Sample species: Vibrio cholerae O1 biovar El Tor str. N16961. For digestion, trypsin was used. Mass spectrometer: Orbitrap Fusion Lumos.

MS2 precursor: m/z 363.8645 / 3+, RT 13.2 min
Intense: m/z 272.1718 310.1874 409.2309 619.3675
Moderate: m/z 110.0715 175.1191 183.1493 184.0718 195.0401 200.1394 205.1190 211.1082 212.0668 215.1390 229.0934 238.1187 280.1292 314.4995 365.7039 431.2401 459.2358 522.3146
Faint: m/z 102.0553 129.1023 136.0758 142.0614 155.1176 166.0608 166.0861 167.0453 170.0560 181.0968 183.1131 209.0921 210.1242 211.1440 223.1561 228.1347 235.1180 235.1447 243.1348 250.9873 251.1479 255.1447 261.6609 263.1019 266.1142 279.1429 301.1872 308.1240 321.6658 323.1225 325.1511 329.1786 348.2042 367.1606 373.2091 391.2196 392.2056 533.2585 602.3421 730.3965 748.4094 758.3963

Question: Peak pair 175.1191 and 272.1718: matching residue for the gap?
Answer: The residue matching the gap of 97.0527 is proline (P), residue mass 97.0528.

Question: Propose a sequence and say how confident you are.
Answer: NNIEPIHPR
P(correct): 99%

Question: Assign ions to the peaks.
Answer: {"y2": 272.1718, "y3": 409.2309, "y5^2": 310.1874, "y5": 619.3675, "y6-18^2": 365.7039, "imm(H)": 110.0715, "PI-28 internal": 183.1493, "y4": 522.3146, "y3^2": 205.1190, "y1": 175.1191, "NI-28 internal": 200.1394, "b2-17": 212.0668, "IE-28 internal": 215.1390, "b2": 229.0934, "y6": 748.4094, "PI internal": 211.1440, "y2-17": 255.1447, "y4^2": 261.6609, "PIH internal": 348.2042, "IE internal": 243.1348, "imm(E)": 102.0553, "y6-18": 730.3965, "HP internal": 235.1180, "IH-28 internal": 223.1561, "NI internal": 228.1347, "y3-17": 392.2056, "y5-17": 602.3421, "IH internal": 251.1479, "y3-18": 391.2196, "b3-17": 325.1511}

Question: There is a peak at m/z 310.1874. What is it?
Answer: That's y5^2 at m/z 310.1874, in other words the last 5 residues (PIHPR), charge 2+.